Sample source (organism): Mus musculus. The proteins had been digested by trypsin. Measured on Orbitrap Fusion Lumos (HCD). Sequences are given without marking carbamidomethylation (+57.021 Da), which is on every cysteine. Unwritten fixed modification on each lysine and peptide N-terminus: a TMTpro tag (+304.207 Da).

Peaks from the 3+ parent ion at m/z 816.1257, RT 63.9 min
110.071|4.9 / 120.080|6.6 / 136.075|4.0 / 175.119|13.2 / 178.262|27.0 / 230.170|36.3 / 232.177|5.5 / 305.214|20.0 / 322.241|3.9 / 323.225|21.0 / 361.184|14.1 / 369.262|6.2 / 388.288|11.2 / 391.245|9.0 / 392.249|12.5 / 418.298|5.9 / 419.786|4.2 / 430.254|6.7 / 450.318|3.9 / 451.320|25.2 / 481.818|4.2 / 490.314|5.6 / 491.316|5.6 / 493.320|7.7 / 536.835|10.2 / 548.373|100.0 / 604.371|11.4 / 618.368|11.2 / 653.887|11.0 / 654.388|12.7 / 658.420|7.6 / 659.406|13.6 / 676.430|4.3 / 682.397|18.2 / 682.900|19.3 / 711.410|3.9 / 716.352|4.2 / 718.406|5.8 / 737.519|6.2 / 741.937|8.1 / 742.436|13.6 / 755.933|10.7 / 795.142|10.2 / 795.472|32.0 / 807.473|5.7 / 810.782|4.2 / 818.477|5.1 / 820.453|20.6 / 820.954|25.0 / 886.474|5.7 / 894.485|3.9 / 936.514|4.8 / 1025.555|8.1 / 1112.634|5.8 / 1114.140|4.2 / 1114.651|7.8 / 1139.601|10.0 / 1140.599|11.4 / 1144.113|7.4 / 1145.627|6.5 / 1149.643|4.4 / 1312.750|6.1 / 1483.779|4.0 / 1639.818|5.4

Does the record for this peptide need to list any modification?
No.

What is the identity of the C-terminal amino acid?
The residue is lysine (K).

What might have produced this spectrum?
KTFSYAGFEMQPK
ID confidence: 99%

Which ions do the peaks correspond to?
120.080 immonium F, 136.075 immonium Y, 305.214 cleaved tag, 369.262 b1 2+, 419.786 b2 2+, 451.320 y1, 493.320 b3 2+, 536.835 b4 2+, 548.373 y2, 618.368 b5 2+, 653.887 b6 2+, 654.388 b6 2+ isotope, 658.420 y3-H2O, 659.406 y3-NH3, 676.430 y3, 682.397 b7 2+, 682.900 b7 2+ isotope, 737.519 b1, 755.933 b8 2+, 807.473 y4, 820.453 b9 2+, 820.954 b9 2+ isotope, 936.514 y5, 1140.599 y7

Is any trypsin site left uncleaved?
1, located after K1.